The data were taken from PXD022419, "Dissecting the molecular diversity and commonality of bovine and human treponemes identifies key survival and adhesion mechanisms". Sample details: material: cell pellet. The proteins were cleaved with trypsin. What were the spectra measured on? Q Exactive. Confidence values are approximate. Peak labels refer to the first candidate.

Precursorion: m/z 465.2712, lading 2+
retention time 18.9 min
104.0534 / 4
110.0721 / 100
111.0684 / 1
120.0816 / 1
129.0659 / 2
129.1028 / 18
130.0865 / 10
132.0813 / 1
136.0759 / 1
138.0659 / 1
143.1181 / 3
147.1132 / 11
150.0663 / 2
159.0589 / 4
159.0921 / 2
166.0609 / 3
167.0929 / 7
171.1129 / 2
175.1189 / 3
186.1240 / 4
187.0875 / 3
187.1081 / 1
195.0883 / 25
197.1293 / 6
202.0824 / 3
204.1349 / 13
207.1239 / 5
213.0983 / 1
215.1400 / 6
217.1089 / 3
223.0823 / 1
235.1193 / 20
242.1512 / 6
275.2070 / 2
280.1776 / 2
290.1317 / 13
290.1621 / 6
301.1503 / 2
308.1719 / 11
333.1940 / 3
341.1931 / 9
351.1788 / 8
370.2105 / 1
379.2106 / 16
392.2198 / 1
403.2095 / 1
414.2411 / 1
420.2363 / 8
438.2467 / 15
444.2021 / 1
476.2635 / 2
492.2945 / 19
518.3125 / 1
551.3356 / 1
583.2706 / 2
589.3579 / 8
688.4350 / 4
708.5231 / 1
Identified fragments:
110.0721 → Imm-H
129.1028 → y1-18
130.0865 → y1-17
143.1181 → int GI-28
147.1132 → y1
167.0929 → a2
171.1129 → int GI
186.1240 → y2-18
187.1081 → y2-17
195.0883 → b2
204.1349 → y2
207.1239 → int PH-28
235.1193 → int PH
242.1512 → int GIA
280.1776 → a3
290.1621 → b3-18
308.1719 → b3
341.1931 → y3
379.2106 → b4
392.2198 → b8^2
420.2363 → y4-18
438.2467 → y4
492.2945 → b5
551.3356 → y5
Candidate: HGIAIPHGK (confident, 99%)
Molecular formula: C42H68N14O10
Monoisotopic mass: 928.5243 Da
Error: +3.8 ppm
Bonds covered: 7 of 8
Order taken from the database: H1-G2